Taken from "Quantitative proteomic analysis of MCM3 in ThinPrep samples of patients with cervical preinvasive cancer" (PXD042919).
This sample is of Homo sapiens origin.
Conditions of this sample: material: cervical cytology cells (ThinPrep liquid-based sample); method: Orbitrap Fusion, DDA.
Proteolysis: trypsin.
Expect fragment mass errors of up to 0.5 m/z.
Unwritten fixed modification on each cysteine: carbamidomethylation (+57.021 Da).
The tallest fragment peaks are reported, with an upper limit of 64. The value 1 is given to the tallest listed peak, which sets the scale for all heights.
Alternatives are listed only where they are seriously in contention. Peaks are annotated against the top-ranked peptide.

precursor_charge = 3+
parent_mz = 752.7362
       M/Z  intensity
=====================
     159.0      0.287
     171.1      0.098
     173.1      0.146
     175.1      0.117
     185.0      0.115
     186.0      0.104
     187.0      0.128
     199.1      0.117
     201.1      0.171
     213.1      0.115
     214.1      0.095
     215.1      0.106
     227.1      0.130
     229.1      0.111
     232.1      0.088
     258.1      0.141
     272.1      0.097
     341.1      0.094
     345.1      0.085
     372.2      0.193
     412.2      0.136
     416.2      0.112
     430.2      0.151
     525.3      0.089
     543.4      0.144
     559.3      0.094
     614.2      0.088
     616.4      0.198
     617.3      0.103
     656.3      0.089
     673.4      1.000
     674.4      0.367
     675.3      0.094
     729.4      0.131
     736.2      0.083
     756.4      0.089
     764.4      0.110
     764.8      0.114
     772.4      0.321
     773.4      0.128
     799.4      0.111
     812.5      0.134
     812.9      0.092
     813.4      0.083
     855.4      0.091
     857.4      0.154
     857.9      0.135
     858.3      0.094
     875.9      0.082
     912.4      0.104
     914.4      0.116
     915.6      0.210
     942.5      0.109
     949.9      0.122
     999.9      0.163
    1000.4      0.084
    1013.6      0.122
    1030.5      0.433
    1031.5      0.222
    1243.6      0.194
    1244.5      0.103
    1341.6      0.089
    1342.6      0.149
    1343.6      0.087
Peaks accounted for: {"y1+": 175.1, "y5+": 543.4, "y7+": 772.4, "y9+": 942.5, "y18++": 999.9, "y20+++": 729.4, "b2+": 187.0, "b3+": 258.1, "b10+": 1030.5, "b16++": 857.4, "y5-H2O+": 525.3, "b6+ or y11++": 614.2, "y7+ isotope": 773.4, "b10+ isotope": 1031.5}
Top hit: ADAAVWTLSDRQGITKSAPLR (probable)
PTMs: none
Chemical formula: C98H162N30O31
Monoisotopic mass: 2255.2022 Da
Precursor error: -6.8 ppm
Explained intensity: 25%
Cleavages seen: 8 of 20
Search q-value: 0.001
From protein: Protein phosphatase EYA2 (EYA2, O00167)
Taxon: Homo sapiens
Observed mass: 2255.187 Da